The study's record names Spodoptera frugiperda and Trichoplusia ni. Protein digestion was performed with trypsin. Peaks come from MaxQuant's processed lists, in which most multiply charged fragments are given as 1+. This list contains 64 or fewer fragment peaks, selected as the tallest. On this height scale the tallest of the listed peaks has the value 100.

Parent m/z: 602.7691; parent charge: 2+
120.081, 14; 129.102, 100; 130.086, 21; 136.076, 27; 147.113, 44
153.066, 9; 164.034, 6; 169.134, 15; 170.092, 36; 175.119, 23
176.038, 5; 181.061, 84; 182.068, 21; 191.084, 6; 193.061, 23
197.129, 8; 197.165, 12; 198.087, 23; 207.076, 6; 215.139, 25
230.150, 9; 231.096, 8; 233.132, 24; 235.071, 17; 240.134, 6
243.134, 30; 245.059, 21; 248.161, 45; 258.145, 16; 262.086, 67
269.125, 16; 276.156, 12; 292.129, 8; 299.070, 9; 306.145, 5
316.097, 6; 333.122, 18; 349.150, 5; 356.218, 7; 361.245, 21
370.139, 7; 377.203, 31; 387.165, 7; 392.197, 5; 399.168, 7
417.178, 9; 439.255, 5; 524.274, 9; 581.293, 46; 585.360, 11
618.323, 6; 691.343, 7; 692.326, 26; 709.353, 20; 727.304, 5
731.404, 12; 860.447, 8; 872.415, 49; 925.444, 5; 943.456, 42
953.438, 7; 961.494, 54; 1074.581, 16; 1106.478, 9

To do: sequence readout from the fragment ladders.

The precursor ion (m/z 602.7691, charge 2+) has a neutral mass of 1203.524 Da.

The y-ion series, read from the C-terminus, with a start of 19.018 (water plus a proton):
y1 147.113: +128.095 = K
y2 276.156: +129.043 = E
y3 377.203: +101.047 = T
y4 524.274: +147.071 = F
y5 581.293: +57.019 = G
y6 709.353: +128.060 = Q
y7 872.415: +163.062 = Y
y8 943.456: +71.041 = A
The gap from the last y ion to the whole peptide (MH+) is 261.07, which corresponds to a gap, perhaps C(+57.02) + T, or M(+15.99) + N

b ions: N-terminus first, starting mass one proton (1.007):
b2 262.086: +261.079 = a gap, perhaps C(+57.02) + T, or M(+15.99) + N
b3 333.122: +71.036 = A

Reading, N- to C-terminus: {261.079}AYQGFTEK (unresolved stretches are given as masses).

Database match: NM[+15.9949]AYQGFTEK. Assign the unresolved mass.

NM[+15.9949] accounts for the 261.079 gap (calc. 261.078).
The peptide's calculated mass is 1203.523 Da.

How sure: very strong
Peak labels: y1 147.113; y2 276.156; y3 377.203; y4 524.274; y5 581.293; y6 709.353; y7 872.415; y8 943.456; b2 262.086; b3 333.122; y1-H2O 129.102; y1-NH3 130.086; y2-H2O 258.145; y6-H2O 691.343; y6-NH3 692.326; y8-H2O 925.444; b2-CH4SO 198.087; b2-NH3 245.059; b3-CH4SO 269.125; b3-NH3 316.097; internal-GFT 306.145; internal-YQG 349.150; immonium F 120.081; immonium Y 136.076